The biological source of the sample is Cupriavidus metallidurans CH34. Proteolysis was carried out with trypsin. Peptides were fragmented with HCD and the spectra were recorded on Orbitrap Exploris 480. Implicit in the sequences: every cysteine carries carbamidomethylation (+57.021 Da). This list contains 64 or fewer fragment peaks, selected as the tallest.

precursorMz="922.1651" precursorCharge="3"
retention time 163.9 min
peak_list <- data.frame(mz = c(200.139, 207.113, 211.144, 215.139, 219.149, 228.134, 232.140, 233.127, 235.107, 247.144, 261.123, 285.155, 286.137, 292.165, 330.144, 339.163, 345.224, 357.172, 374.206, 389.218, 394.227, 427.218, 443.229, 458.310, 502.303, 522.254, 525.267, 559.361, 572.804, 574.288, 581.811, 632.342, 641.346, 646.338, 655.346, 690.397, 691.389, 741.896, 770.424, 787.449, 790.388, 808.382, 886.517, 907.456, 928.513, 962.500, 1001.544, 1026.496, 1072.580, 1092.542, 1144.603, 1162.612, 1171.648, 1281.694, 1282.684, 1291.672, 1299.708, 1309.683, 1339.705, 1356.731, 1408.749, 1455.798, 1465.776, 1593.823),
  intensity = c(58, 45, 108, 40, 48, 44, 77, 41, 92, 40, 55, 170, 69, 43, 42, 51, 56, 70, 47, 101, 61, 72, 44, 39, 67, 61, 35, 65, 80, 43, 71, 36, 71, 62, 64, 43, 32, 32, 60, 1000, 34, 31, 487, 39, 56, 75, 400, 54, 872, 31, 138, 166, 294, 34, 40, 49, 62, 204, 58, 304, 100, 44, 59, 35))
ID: LPYKPLTDFSFVGQVADVPMTLLGR
Chance of being right: 99%
Molecular formula: C129H202N30O35S; Precursor mass error: +2.4 ppm; Share of listed intensity explained: 91%; Backbone bonds with an ion: 18 of 24; Taxon: Cupriavidus metallidurans; Observed mass: 2763.473 Da
Identified fragments:
200.139: internal QV-CO
207.113: internal FS-CO
211.144: b2
215.139: internal LT
219.149: internal FV-CO
228.134: internal QV
232.140: y2
233.127: internal PY-CO
235.107: internal FS
247.144: internal FV
261.123: internal PY
285.155: internal VGQ
286.137: internal VAD
292.165: internal YK
345.224: y3
374.206: b3
389.218: internal PYK
394.227: y7 2+
427.218: internal PLTD
443.229: internal PMTL
458.310: y4
502.303: b4
559.361: y5
572.804: b10-H2O 2+
574.288: internal PLTDF
581.811: b10 2+
641.346: y12-H2O 2+
646.338: b11-H2O 2+
655.346: b11 2+
690.397: y6
770.424: y7-NH3
787.449: y7
886.517: y8
928.513: b8
1001.544: y9
1072.580: y10
1144.603: b10-H2O
1162.612: b10
1171.648: y11
1281.694: y12-H2O
1282.684: y12-NH3
1291.672: b11-H2O
1299.708: y12
1309.683: b11
1339.705: y13-NH3
1356.731: y13
1408.749: b12
1455.798: y14
1465.776: b13
1593.823: b14